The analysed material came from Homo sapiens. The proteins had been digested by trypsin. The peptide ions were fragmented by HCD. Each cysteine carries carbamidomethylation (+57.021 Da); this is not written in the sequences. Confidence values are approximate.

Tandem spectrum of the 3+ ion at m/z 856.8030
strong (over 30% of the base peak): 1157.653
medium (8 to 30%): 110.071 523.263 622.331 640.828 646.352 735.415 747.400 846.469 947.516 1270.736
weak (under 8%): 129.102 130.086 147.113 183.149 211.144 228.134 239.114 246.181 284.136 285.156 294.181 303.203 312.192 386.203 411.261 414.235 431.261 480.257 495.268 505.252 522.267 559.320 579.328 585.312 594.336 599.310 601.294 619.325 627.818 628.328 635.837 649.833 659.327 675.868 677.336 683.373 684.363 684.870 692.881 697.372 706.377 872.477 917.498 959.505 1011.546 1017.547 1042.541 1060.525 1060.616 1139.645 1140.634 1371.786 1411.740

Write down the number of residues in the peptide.
Residues: 24.

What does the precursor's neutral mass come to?
(m/z − 1.00728) × 3 = 2567.387 Da.

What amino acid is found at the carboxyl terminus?
The residue is lysine (K).

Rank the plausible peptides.
[+43.0058]-ALGTHVIHSTHTLPLTVTSQQGVK (0.99)

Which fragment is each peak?
110.07 imm H, 129.10 y1-H2O+, 130.09 y1-NH3+, 147.11 y1+, 183.15 internal LP-CO, 211.14 internal LP, 228.13 b2+, 239.11 internal TH, 246.18 y2+, 285.16 b3+, 294.18 internal TLP-H2O, 303.20 y3+, 312.19 internal TLP, 386.20 b4+, 411.26 internal PLTV, 414.24 y4-NH3+, 431.26 y4+, 480.26 b9++, 495.27 a5+, 505.25 b5-H2O+, 523.26 b5+, 559.32 y5+, 579.33 y11++, 594.34 a6+, 599.31 b11++, 622.33 b6+, 640.83 b12-H2O++, 646.35 y6+, 649.83 b12++, 697.37 b13-H2O++, 706.38 b13++, 735.42 b7+, 747.40 y7+, 846.47 y8+, 872.48 b8+, 917.50 y17++, 947.52 y9+, 959.51 b9+, 1042.54 b10-H2O+, 1139.65 y11-H2O+, 1140.63 y11-NH3+, 1157.65 y11+, 1270.74 y12+, 1371.79 y13+, 1411.74 b13+